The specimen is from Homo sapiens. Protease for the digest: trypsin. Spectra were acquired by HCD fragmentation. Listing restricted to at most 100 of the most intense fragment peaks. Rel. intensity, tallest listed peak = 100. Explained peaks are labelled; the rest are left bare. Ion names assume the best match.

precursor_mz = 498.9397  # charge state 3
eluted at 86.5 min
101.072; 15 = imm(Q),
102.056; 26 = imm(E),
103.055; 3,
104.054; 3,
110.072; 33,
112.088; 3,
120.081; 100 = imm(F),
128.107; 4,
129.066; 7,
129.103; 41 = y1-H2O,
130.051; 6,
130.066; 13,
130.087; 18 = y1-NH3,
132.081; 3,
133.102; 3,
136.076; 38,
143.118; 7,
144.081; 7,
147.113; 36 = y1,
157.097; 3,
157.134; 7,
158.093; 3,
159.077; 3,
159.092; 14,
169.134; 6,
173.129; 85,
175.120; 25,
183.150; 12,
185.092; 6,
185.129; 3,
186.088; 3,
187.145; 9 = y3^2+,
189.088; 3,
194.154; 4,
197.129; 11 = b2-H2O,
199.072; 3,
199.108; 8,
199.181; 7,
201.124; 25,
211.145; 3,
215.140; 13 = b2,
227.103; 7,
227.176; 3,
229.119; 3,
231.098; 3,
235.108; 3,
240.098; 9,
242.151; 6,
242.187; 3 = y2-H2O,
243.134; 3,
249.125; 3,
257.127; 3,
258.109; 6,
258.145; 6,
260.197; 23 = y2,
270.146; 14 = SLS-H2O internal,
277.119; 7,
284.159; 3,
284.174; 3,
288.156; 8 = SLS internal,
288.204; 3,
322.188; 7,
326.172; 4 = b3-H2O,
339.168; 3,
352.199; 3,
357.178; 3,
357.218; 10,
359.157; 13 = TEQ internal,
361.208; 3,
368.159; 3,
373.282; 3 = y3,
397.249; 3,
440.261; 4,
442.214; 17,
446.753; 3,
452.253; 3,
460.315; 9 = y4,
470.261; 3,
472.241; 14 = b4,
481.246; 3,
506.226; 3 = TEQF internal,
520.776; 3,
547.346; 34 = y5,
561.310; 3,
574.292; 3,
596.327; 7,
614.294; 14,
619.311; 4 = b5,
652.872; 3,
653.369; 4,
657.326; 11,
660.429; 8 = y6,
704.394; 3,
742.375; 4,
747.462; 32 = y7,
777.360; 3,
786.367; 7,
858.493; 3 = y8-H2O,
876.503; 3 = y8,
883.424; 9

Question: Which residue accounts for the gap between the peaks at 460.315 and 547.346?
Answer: With a residue mass of 87.032, serine (S) matches the gap of 87.031.

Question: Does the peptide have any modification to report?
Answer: No modification to report.

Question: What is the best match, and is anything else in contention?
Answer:
#1 ITEQFESLSSILK (confidence 0.99)

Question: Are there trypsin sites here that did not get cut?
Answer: Zero.

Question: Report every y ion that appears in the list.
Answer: y1, y2, y3, y4, y5, y6, y7 and y8.

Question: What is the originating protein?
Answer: Sorting nexin-13 (SNX13, Q9Y5W8), residues 623 to 635.

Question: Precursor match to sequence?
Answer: By calculation the m/z is 498.9399, which means an error of -0.3 ppm.